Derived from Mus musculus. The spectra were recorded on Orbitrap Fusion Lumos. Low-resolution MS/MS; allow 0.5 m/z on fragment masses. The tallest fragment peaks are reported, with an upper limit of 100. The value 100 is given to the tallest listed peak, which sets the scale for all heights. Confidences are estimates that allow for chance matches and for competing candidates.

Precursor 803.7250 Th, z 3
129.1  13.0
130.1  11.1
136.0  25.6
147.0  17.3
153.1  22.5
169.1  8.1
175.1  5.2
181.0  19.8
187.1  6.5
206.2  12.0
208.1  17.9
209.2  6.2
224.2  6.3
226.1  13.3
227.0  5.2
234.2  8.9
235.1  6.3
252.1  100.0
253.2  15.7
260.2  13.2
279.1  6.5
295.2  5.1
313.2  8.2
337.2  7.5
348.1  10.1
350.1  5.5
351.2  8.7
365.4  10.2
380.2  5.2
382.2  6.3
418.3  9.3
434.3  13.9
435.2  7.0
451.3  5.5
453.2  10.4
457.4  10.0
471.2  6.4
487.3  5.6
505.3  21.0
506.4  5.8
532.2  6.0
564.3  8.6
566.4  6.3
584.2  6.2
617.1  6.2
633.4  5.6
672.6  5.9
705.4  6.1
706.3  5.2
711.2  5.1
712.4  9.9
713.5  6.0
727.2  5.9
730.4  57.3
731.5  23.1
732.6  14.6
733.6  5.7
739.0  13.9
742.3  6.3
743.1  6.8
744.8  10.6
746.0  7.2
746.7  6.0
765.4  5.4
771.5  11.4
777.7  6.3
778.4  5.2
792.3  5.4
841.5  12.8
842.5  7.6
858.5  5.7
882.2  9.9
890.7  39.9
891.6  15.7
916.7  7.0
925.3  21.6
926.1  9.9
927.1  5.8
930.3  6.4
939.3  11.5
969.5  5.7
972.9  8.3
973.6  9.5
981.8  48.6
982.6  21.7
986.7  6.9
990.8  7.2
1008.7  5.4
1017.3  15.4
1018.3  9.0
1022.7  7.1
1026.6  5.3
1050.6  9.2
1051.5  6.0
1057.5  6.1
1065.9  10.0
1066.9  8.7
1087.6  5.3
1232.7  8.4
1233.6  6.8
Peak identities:
147.0 → y1 +K
260.2 → y2 +L
418.3 → y4 +GT
505.3 → y5 +S
633.4 → y6 +Q
730.4 → y7 +P
858.5 → y8 +Q
986.7 → y9 +Q
1087.6 → y10 +T
890.7 → y16++
279.1 → b2 +T(ph)P
350.1 → b3 +A
727.2 → b6 +LS(ph)P
129.1 → y1-H2O
487.3 → y5-H2O
969.5 → y9-NH3
981.8 → y18-H3PO4++
1017.3 → y19-H3PO4++
252.1 → b3-H3PO4
532.2 → b5-H3PO4
457.4 → b8-H3PO4++
1026.6 → b19-H3PO4++
181.0 → b2-H3PO4 or y3++
712.4 → b12++ or y7-H2O
1065.9 → y20-H3PO4++ or y19++
771.5 → precursor-H3PO4+++
506.4 → y5 13C
731.5 → y7 13C
Best match: T(ph)PALS(ph)PQRPLTTQQPQSGTLK, likely, 75% or T(ph)PALSPQRPLT(ph)TQQPQSGTLK, unlikely, 15% or T(ph)PALSPQRPLTT(ph)QQPQSGTLK, unlikely, 5%
Positional isomers that this scan does not fully resolve.
From protein: Synapsin-2 (Syn2, Q64332)
Position in protein: 422-442
Measured neutral mass: 2408.153 Da